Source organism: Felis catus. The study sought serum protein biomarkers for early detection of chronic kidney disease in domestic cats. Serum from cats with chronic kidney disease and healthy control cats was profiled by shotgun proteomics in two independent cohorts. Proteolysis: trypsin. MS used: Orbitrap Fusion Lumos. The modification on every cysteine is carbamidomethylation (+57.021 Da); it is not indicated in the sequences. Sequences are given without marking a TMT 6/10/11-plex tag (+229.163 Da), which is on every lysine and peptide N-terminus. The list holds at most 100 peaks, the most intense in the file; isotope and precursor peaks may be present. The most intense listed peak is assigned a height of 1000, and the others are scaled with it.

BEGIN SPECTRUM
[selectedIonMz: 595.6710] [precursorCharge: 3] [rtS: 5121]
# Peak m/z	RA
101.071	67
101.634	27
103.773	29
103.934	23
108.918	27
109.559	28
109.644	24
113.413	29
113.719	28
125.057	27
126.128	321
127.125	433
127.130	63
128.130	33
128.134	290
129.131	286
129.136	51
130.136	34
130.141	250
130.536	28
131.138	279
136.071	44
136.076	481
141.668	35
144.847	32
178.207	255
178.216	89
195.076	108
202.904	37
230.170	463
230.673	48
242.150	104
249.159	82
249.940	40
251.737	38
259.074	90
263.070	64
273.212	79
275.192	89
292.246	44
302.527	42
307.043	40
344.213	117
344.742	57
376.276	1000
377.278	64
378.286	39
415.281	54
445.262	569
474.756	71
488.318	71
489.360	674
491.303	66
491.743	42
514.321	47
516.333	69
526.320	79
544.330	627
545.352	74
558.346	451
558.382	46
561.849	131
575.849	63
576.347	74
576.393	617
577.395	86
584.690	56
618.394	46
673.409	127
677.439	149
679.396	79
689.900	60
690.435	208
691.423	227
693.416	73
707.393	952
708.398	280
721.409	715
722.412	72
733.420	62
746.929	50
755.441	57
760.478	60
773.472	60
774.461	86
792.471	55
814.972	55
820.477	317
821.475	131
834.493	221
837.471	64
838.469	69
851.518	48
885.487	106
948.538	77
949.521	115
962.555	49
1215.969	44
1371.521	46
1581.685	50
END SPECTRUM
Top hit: NTVYLQM[Oxidation]NSLK
Conf.: 99%
Monoisotopic mass: 1783.9908 Da; Precursor error: +0.2 ppm; Cleavages seen: 10 of 10; Precursor neutral mass: 1783.991 Da; Order not fixed by the main ion series: none
Fragment matches: immonium Q (101.071) | reporter (126.128) | reporter (127.125) | reporter (127.130) | reporter (128.130) | reporter (128.134) | reporter (129.131) | reporter (129.136) | reporter (130.136) | reporter (130.141) | reporter (131.138) | immonium Y (136.076) | tag ion (230.170) | internal LQ (242.150) | b1 (344.213) | y1 (376.276) | y1 isotope (377.278) | b2 (445.262) | y6-NH3++ (474.756) | y2 (489.360) | a3 (516.333) | b3-H2O (526.320) | b3 (544.330) | y3-H2O (558.382) | y3 (576.393) | y3 isotope (577.395) | y4-NH3 (673.409) | a4 (679.396) | y4 (690.435) | b4 (707.393) | b4 isotope (708.398) | y5-CH4SO (773.472) | b5 (820.477) | b5 isotope (821.475) | y5 (837.471) | y5 isotope (838.469) | b6 (948.538)